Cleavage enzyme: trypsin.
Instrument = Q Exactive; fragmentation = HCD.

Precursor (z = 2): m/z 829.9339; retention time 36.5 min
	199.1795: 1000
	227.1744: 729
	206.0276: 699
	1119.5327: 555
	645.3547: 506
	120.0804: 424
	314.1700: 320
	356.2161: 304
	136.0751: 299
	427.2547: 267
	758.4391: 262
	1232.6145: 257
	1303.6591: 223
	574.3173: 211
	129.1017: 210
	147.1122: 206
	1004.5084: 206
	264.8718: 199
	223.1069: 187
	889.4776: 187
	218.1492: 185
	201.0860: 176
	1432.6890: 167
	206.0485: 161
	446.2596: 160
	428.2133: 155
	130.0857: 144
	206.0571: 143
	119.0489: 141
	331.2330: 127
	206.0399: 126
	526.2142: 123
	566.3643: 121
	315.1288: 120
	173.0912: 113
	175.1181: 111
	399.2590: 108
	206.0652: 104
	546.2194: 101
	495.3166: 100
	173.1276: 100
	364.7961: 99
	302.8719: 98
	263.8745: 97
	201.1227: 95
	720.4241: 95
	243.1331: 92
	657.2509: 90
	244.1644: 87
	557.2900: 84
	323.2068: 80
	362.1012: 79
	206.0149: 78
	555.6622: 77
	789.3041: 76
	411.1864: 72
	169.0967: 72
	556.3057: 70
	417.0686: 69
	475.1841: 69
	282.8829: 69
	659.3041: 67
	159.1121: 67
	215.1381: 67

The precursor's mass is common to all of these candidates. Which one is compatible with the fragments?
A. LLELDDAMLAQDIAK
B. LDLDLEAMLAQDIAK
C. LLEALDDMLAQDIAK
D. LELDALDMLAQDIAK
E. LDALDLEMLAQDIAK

Answer C: LLEALDDMLAQDIAK. b and y ion matches: 12 for A, 8 for B, 16 for C, 12 for D and 8 for E.

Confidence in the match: secure, 99%
Peak identities: y1 = 147.1122, y2 = 218.1492, y3 = 331.2330, y4 = 446.2596, y5 = 574.3173, y6 = 645.3547, y7 = 758.4391, y8 = 889.4776, y9 = 1004.5084, y10 = 1119.5327, y11 = 1232.6145, y12 = 1303.6591, y13 = 1432.6890, b2 = 227.1744, b3 = 356.2161, b4 = 427.2547, y1-H2O = 129.1017, y1-NH3 = 130.0857, y2-NH3 = 201.1227, y5-H2O = 556.3057, y5-NH3 = 557.2900, a2 = 199.1795, a4 = 399.2590, internal EA-CO = 173.0912, internal EA = 201.0860, internal LE-CO = 215.1381, internal LE = 243.1331, internal LEA = 314.1700, internal AQD = 315.1288, internal DDM = 362.1012, internal LAQD = 428.2133, internal LDDM = 475.1841